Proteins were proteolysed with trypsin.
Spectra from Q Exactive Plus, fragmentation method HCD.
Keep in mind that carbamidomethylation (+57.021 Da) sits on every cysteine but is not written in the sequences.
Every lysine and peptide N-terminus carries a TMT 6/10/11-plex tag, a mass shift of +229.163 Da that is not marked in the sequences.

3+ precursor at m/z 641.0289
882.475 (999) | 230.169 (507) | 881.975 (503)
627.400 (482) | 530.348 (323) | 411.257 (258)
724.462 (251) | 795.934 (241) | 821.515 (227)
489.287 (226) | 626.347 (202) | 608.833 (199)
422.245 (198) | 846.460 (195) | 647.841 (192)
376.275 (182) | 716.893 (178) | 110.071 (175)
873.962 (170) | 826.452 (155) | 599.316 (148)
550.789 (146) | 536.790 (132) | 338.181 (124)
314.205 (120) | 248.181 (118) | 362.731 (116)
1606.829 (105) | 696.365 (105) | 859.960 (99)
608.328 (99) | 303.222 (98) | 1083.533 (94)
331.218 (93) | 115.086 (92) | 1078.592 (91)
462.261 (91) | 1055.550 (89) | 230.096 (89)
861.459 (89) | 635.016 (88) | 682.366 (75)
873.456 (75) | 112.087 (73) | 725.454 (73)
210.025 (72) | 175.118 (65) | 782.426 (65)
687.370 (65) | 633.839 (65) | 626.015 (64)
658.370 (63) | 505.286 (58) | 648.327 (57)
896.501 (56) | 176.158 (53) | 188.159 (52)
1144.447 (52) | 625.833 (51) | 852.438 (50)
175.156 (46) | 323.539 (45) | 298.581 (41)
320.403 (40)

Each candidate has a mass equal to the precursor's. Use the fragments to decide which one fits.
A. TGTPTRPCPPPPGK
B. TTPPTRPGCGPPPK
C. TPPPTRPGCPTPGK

Option A: TGTPTRPCPPPPGK.

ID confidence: very high
Fragment matches: 112.087 imm. R-NH3 | 230.169 whole tag | 303.222 a1 | 314.205 y4²⁺ | 331.218 b1 | 362.731 y5²⁺ | 376.275 y1 | 411.257 y6²⁺ | 422.245 b6²⁺ | 462.261 b7-NH3²⁺ | 489.287 b3 | 530.348 y3 | 550.789 b8²⁺ | 599.316 b9²⁺ | 627.400 y4 | 647.841 b10²⁺ | 687.370 b11-H2O²⁺ | 696.365 b11²⁺ | 716.893 y11²⁺ | 724.462 y5 | 795.934 y13²⁺ | 821.515 y6 | 1078.592 y8 | 1083.533 b8-NH3